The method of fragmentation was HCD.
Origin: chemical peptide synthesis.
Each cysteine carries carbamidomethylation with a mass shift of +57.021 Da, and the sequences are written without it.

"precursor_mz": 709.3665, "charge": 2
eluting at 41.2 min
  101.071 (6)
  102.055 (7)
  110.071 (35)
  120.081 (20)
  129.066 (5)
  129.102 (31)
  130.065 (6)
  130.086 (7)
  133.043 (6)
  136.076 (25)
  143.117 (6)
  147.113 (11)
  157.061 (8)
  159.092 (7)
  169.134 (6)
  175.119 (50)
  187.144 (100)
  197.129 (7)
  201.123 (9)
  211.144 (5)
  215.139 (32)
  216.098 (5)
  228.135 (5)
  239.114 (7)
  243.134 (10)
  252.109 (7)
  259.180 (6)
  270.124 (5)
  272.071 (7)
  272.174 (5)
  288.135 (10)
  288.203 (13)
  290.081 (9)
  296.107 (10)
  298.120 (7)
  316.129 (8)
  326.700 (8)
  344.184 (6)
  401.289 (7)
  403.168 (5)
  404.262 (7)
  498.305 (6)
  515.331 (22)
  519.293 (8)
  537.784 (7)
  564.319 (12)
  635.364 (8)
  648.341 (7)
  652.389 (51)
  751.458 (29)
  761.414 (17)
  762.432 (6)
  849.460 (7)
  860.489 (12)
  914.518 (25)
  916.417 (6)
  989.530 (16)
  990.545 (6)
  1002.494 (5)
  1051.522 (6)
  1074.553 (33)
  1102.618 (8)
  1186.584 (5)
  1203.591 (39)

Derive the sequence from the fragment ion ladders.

The neutral mass of the precursor (m/z 709.3665, 2+) is 1416.718 Da.

The y series goes from the C-terminus, and its starting value is water plus a proton (19.018):
y1 175.119: +156.101 = R
y2 288.203: +113.084 = L/I
y3 401.289: +113.086 = L/I
y4 515.331: +114.042 = N
y5 652.389: +137.058 = H
y6 751.458: +99.069 = V
y7 914.518: +163.060 = Y
y8 1074.553: +160.035 = C(+57.02)
y9 1203.591: +129.038 = E
Step from the last y ion to MH+: 214.13 = a gap that may be L/I + T (this step gives no order)

The b-ion series, read from the N-terminus, with a start of 1.007 (one proton):
b2 215.139: +214.132 = a gap that may be L/I + T (this step gives no order)
b3 344.184: +129.045 = E

That gives <214.132>ECYVHNLLR; these steps do not settle the rest. Read L as L or I.

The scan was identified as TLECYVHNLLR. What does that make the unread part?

TL weighs 214.132, for the gap of 214.132.
The whole peptide comes to 1416.718 Da, against 1416.718 measured.

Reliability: near certain
Marked peaks: 175.119 = y1 | 288.203 = y2 | 401.289 = y3 | 515.331 = y4 | 652.389 = y5 | 326.700 = y5^2+ | 751.458 = y6 | 914.518 = y7 | 1074.553 = y8 | 537.784 = y8^2+ | 1203.591 = y9 | 215.139 = b2 | 344.184 = b3 | 498.305 = y4-17 | 635.364 = y5-17 | 1186.584 = y9-17 | 197.129 = b2-18 | 187.144 = a2 | 228.135 = int NL | 243.134 = int LE | 252.109 = int HN | 272.071 = int EC-18 | 290.081 = int EC | 403.168 = int LEC | 102.055 = E immonium | 110.071 = H immonium | 133.043 = C(cam) immonium | 136.076 = Y immonium